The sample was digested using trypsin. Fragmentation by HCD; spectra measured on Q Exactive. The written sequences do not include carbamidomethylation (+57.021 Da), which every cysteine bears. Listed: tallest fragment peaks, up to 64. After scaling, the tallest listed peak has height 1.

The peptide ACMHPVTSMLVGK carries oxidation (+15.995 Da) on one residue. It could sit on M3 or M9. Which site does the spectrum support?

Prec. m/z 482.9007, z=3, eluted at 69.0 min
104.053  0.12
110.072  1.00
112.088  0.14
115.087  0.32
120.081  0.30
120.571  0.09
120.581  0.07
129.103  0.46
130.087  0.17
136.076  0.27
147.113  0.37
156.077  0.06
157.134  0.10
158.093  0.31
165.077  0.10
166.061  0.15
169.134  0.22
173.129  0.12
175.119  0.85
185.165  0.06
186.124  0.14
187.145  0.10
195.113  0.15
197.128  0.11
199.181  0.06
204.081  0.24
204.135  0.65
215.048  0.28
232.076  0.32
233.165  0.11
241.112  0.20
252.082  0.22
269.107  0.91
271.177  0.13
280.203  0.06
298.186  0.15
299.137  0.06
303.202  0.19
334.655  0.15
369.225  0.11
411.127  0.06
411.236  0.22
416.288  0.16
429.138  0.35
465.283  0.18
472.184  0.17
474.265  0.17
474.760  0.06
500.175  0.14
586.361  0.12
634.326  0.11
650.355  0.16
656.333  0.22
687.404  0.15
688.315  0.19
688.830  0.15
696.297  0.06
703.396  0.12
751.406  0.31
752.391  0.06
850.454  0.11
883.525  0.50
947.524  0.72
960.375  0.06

The modification must be on M9, not on M3, to fit y9++ at 474.265, y7 at 751.406 and y9 at 947.524. Site: M9. Peptide: ACMHPVTSM[Oxidation]LVGK.

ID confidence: 99%
Fragment assignments:
m/z 104.053: imm. M
m/z 110.072: imm. H
m/z 129.103: y1-H2O
m/z 130.087: y1-NH3
m/z 147.113: y1
m/z 186.124: y2-H2O
m/z 204.081: a2
m/z 204.135: y2
m/z 232.076: b2
m/z 303.202: y3
m/z 416.288: y4
m/z 429.138: internal CMH
m/z 474.265: y9++
m/z 500.175: b4
m/z 586.361: y6-CH4SO
m/z 650.355: y6
m/z 687.404: y7-CH4SO
m/z 696.297: b6
m/z 751.406: y7
m/z 883.525: y9-CH4SO
m/z 947.524: y9